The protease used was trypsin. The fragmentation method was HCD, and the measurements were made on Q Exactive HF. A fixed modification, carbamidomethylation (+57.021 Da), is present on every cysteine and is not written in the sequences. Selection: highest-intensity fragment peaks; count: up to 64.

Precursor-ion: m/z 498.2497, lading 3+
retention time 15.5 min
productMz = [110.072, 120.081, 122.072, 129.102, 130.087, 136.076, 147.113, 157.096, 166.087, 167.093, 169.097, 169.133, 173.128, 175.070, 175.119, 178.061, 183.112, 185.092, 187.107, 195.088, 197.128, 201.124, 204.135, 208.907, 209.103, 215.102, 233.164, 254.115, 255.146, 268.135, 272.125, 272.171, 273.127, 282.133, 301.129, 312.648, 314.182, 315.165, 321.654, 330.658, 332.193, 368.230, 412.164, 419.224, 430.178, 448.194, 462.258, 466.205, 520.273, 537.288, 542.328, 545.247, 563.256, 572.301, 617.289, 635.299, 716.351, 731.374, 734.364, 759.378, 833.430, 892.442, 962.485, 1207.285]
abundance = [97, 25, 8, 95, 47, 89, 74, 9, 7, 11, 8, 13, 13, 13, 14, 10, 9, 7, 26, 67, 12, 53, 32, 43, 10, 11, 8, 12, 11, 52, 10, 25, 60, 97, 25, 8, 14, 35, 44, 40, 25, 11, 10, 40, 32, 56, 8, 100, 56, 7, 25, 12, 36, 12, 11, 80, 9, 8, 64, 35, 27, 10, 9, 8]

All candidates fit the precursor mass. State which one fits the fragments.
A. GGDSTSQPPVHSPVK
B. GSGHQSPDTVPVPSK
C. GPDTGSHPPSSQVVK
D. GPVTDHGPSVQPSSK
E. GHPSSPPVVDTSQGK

E

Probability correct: 99%
Labelled peaks: [(110.072, "imm H"), (129.102, "y1-H2O"), (130.087, "y1-NH3"), (147.113, "y1"), (157.096, "int(PS-CO)"), (167.093, "a2"), (169.133, "int(PV-CO)"), (175.070, "int(SS)"), (185.092, "int(PS)"), (187.107, "y2-NH3"), (195.088, "b2"), (197.128, "int(PV)"), (204.135, "y2"), (215.102, "int(VD)"), (254.115, "int(PSS-H2O)"), (272.125, "int(PSS)"), (273.127, "b6-H2O^2"), (282.133, "b6^2"), (314.182, "y3-H2O"), (315.165, "y3-NH3"), (321.654, "b7-H2O^2"), (330.658, "b7^2"), (332.193, "y3"), (419.224, "y4"), (448.194, "b5-H2O"), (466.205, "b5"), (520.273, "y5"), (545.247, "b6-H2O"), (563.256, "b6"), (617.289, "y6-H2O"), (635.299, "y6"), (716.351, "y7-H2O"), (734.364, "y7"), (759.378, "b8"), (833.430, "y8")]